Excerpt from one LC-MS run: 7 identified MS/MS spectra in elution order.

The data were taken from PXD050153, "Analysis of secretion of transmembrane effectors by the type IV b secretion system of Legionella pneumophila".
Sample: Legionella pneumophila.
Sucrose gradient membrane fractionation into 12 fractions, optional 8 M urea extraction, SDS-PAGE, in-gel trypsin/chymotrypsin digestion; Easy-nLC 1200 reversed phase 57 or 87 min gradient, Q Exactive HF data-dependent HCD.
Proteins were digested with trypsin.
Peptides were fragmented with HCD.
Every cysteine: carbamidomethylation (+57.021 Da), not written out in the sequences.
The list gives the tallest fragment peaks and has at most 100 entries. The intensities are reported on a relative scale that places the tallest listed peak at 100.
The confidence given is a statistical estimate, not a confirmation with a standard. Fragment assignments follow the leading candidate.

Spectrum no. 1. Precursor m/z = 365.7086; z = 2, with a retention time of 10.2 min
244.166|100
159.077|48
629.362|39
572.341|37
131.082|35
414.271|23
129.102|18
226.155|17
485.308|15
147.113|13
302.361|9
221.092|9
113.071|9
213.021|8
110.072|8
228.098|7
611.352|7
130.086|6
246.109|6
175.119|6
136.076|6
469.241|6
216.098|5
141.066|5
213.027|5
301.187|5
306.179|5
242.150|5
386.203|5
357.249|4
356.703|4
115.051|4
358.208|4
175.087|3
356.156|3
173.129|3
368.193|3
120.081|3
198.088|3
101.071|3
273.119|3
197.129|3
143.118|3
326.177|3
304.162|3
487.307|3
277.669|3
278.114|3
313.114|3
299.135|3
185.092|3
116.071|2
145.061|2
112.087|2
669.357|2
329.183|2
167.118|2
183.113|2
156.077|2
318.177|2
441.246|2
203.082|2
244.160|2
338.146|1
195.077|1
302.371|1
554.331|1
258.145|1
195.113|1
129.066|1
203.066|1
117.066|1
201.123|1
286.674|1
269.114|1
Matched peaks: int(AG-CO) at 101.071 | int(GS-CO) at 117.066 | int(AG) at 129.066 | y1-H2O at 129.102 | y1-NH3 at 130.086 | a2 at 131.082 | b2-H2O at 141.066 | int(GS) at 145.061 | y1 at 147.113 | b2 at 159.077 | int(GSA-H2O) at 198.088 | int(GSA) at 216.098 | y2-H2O at 226.155 | b3-H2O at 228.098 | int(AGL) at 242.150 | y2 at 244.166 | b3 at 246.109 | int(GSAG) at 273.119 | y6-H2O++ at 277.669 | y6++ at 286.674 | b4-H2O at 299.135 | y7-H2O++ at 306.179 | int(SAGL) at 329.183 | b5-H2O at 356.156 | p-H2O++ at 356.703 | y3 at 357.249 | y4 at 414.271 | b6-H2O at 469.241 | y5 at 485.308 | y6-H2O at 554.331 | y6 at 572.341 | y7-H2O at 611.352 | y7 at 629.362
Plausible peptides:
* TGSAGLPK (confidence 99%)
Modified residues: none
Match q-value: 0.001
Order not shown by the fragments: none

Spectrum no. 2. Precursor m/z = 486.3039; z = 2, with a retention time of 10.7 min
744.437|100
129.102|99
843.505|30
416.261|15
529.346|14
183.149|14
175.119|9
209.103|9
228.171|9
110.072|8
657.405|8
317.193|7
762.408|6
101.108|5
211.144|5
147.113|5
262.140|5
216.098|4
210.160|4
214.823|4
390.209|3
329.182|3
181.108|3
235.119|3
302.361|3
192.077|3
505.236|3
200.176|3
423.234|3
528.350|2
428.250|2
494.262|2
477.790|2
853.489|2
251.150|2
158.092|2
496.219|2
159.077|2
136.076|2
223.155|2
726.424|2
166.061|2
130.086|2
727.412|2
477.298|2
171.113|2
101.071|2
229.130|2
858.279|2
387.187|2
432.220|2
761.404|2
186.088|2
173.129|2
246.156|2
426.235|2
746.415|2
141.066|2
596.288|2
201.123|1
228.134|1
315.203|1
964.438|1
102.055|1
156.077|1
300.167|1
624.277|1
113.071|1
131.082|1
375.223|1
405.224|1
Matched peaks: Imm-Q at 101.071 | a1 at 101.108 | y1-NH3 at 158.092 | int(VA) at 171.113 | y1 at 175.119 | a2 at 200.176 | b2-H2O at 210.160 | b2-NH3 at 211.144 | int(SQ) at 216.098 | b2 at 228.171 | y2-NH3 at 229.130 | y2 at 246.156 | y3-NH3 at 300.167 | b3 at 315.203 | y3 at 317.193 | int(SQI) at 329.182 | y4 at 416.261 | b4-NH3 at 426.235 | int(VSQI) at 428.250 | p-H2O++ at 477.298 | p-NH3++ at 477.790 | y5 at 529.346 | y6 at 657.405 | y7-H2O at 726.424 | y7-NH3 at 727.412 | y7 at 744.437 | y8 at 843.505
Plausible peptides:
* KVSQIVAAR (confidence 99%)
Modified residues: none
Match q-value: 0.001
Order not shown by the fragments: none

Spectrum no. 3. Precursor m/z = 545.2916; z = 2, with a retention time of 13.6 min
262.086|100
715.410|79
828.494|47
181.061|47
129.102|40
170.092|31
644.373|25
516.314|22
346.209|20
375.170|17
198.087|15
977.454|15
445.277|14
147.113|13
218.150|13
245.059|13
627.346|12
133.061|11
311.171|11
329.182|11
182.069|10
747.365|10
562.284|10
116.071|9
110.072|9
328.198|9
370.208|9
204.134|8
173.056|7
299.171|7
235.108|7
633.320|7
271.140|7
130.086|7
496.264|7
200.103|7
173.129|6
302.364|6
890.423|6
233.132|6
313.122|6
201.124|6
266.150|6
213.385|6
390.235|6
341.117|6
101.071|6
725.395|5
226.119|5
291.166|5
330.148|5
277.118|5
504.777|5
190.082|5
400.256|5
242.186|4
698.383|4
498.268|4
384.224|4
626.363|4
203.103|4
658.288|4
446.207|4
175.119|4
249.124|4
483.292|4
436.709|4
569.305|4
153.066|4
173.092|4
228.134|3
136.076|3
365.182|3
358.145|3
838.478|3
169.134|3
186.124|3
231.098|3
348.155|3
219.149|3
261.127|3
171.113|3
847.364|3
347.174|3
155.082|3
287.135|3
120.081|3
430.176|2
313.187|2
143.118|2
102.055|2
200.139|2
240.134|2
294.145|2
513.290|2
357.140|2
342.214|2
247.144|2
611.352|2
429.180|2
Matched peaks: Imm-Q at 101.071 | y1-H2O at 129.102 | y1-NH3 at 130.086 | int(AV-CO) at 143.118 | y1 at 147.113 | int(AV) at 171.113 | b2-CH4SO at 198.087 | int(AQ) at 200.103 | y2-H2O at 200.139 | y2-NH3 at 201.124 | y2 at 218.150 | int(VQ) at 228.134 | int(M[Oxidation]I-CO) at 233.132 | b2-NH3 at 245.059 | int(M[Oxidation]I) at 261.127 | b2 at 262.086 | int(AQA) at 271.140 | int(QAV) at 299.171 | b3-CH4SO at 311.171 | int(IAQ) at 313.187 | y3-H2O at 328.198 | y3-NH3 at 329.182 | y3 at 346.209 | a3 at 347.174 | b3-NH3 at 358.145 | int(AQAV) at 370.208 | b3 at 375.170 | int(IAQA) at 384.224 | b4-NH3 at 429.180 | y4 at 445.277 | b4 at 446.207 | p-CH4SO++ at 513.290 | y5 at 516.314 | y6-NH3 at 627.346 | y6 at 644.373 | y7-NH3 at 698.383 | y7 at 715.410 | y8 at 828.494
Plausible peptides:
* NM[Oxidation]IAQAVQAK (confidence 99%)
Modified residues: oxidation on M2
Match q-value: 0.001
Order not shown by the fragments: N1-M2

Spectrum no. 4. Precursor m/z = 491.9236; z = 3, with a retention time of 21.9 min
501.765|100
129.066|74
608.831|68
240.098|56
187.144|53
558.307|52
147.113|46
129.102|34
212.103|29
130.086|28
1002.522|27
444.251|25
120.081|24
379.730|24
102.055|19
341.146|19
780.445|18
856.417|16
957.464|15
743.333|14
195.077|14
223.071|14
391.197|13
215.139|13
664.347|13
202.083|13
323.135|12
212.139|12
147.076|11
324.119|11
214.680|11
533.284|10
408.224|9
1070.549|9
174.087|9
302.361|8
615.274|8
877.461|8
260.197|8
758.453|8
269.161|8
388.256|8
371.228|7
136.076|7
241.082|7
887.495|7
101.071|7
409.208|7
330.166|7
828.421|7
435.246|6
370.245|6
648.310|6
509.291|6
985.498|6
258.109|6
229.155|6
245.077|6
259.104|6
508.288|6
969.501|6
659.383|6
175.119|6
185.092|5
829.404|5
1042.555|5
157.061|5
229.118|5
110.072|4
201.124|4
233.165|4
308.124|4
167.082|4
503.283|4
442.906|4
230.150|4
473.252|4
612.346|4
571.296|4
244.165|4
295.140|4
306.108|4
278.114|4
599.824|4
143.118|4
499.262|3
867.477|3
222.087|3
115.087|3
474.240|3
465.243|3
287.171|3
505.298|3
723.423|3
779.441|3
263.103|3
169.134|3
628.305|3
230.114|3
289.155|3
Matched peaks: Imm-Q at 101.071 | a1 at 102.055 | y1-H2O at 129.102 | y1-NH3 at 130.086 | y1 at 147.113 | int(TL-CO) at 187.144 | int(LD-CO) at 201.124 | int(TL) at 215.139 | int(LD) at 229.118 | a2 at 230.114 | b2-H2O at 240.098 | b2-NH3 at 241.082 | int(DE) at 245.077 | b2 at 258.109 | y2 at 260.197 | int(TLD) at 330.166 | b3-H2O at 341.146 | y3-H2O at 370.245 | y3-NH3 at 371.228 | y6++ at 379.730 | y3 at 388.256 | y7-H2O++ at 435.246 | y7++ at 444.251 | int(VRDQ) at 499.262 | y8++ at 501.765 | y4 at 503.283 | y9++ at 558.307 | y10-H2O++ at 599.824 | y10++ at 608.831 | y5 at 659.383 | y11-NH3++ at 664.347 | y6 at 758.453 | y7 at 887.495 | y8-NH3 at 985.498 | y8 at 1002.522
Plausible peptides:
* EQTLDEVRDQIK (confidence 99%)
Modified residues: none
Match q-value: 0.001
Order not shown by the fragments: E1-Q2

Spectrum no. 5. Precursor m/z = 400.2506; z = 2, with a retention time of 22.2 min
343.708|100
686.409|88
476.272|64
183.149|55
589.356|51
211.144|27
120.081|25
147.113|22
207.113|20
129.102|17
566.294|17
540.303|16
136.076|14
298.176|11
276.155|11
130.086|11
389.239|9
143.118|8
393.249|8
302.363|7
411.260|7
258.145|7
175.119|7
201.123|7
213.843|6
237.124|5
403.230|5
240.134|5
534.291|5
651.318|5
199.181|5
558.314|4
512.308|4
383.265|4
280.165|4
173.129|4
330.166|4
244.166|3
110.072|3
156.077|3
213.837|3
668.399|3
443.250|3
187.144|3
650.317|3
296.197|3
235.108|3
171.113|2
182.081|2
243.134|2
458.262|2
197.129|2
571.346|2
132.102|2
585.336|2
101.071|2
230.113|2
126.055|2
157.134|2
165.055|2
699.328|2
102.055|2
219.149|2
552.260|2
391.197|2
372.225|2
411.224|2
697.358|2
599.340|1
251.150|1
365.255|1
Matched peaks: Imm-E at 102.055 | y1-H2O at 129.102 | y1-NH3 at 130.086 | y1 at 147.113 | int(IS-CO) at 173.129 | a2 at 183.149 | int(IS) at 201.123 | b2 at 211.144 | int(LE) at 243.134 | y2-H2O at 258.145 | y2 at 276.155 | int(PIS-H2O) at 280.165 | int(PIS) at 298.176 | int(SLE) at 330.166 | y6++ at 343.708 | a4 at 383.265 | y3 at 389.239 | b4-H2O at 393.249 | b4 at 411.260 | int(ISLE) at 443.250 | y4-H2O at 458.262 | y4 at 476.272 | int(PISLE) at 540.303 | y5-H2O at 571.346 | y5 at 589.356 | y6-H2O at 668.399 | y6 at 686.409
Plausible peptides:
* IPISLEK (confidence 99%)
Modified residues: none
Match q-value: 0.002
Order not shown by the fragments: none

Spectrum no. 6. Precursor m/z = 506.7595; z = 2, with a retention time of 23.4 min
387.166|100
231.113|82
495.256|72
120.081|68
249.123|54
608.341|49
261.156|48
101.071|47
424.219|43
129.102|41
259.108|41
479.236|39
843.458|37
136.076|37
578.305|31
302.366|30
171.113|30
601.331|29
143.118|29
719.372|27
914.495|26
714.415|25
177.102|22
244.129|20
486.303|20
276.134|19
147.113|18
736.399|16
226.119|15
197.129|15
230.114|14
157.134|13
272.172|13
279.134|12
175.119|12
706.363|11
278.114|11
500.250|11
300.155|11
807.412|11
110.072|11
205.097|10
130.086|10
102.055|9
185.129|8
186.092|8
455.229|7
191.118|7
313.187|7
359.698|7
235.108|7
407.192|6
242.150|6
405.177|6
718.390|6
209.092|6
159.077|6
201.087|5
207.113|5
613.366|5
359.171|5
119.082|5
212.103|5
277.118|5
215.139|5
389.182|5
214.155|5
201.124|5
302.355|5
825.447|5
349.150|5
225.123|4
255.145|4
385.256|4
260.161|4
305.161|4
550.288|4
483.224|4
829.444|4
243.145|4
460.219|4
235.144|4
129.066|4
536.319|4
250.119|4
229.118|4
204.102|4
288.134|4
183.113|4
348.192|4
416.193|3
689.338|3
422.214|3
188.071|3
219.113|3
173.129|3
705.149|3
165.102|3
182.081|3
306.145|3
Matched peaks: Imm-Q at 101.071 | a1 at 102.055 | Imm-F at 120.081 | y1-H2O at 129.102 | y1-NH3 at 130.086 | Imm-Y at 136.076 | y1 at 147.113 | int(LA-CO) at 157.134 | int(LA) at 185.129 | int(AY-CO) at 207.113 | int(QL-CO) at 214.155 | int(AY) at 235.108 | int(QL) at 242.150 | y2-H2O at 243.145 | y2-NH3 at 244.129 | a2 at 249.123 | int(YN-CO) at 250.119 | b2-H2O at 259.108 | y2 at 261.156 | int(FQ) at 276.134 | b2 at 277.118 | int(YN) at 278.114 | int(QLA) at 313.187 | int(LAY) at 348.192 | int(AYN) at 349.150 | b3-H2O at 387.166 | b3 at 405.177 | y3-NH3 at 407.192 | y3 at 424.219 | y4 at 495.256 | b4-H2O at 500.250 | y5 at 608.341 | y6-NH3 at 719.372 | y6 at 736.399
Plausible peptides:
* EFQLAYNK (confidence 99%)
Modified residues: none
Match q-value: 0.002
Order not shown by the fragments: E1-F2

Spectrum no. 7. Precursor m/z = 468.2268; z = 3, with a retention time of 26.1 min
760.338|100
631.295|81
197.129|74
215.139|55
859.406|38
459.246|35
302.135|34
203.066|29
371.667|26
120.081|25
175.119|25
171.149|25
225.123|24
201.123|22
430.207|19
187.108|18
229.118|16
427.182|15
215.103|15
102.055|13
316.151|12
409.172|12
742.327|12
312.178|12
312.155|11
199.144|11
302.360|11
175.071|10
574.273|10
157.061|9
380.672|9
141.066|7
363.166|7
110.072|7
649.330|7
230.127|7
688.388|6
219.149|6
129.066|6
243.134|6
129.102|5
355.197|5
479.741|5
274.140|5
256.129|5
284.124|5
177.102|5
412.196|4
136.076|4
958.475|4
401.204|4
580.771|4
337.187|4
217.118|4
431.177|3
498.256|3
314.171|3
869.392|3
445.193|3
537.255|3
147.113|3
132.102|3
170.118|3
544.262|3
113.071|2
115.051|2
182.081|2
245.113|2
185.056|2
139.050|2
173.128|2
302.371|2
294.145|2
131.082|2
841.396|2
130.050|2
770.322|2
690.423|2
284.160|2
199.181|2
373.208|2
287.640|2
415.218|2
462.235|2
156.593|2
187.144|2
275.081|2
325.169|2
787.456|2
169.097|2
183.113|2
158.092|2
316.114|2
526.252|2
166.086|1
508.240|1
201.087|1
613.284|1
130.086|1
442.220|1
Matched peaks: a1 at 102.055 | Imm-H at 110.072 | Imm-F at 120.081 | y2++ at 156.593 | y1-NH3 at 158.092 | int(VV-CO) at 171.149 | int(LS-CO) at 173.128 | int(SD-CO) at 175.071 | y1 at 175.119 | int(LS-H2O) at 183.113 | int(SD-H2O) at 185.056 | int(DV-CO) at 187.108 | int(VV) at 199.144 | int(LS) at 201.123 | int(SD) at 203.066 | int(DV) at 215.103 | a2 at 215.139 | b2-H2O at 225.123 | int(VE) at 229.118 | y3++ at 230.127 | b2 at 243.134 | int(SDV-H2O) at 284.124 | y4++ at 287.640 | int(SDV) at 302.135 | b3-H2O at 312.155 | y2 at 312.178 | int(DVV) at 314.171 | y5++ at 316.151 | y6-H2O++ at 371.667 | y6++ at 380.672 | int(SDVV) at 401.204 | int(LSDV) at 415.218 | b4-H2O at 427.182 | y7++ at 430.207 | y3-NH3 at 442.220 | b4 at 445.193 | y3 at 459.246 | y8++ at 479.741 | b5-H2O at 526.252 | y9++ at 537.255 | b5 at 544.262 | y4 at 574.273 | y10++ at 580.771 | y5-H2O at 613.284 | y5 at 631.295 | y6-H2O at 742.327 | y6 at 760.338 | y7-H2O at 841.396 | y7 at 859.406 | y8 at 958.475
Plausible peptides:
* ELSDVVEGDFHR (confidence 99%)
Modified residues: none
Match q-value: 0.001
Order not shown by the fragments: E1-L2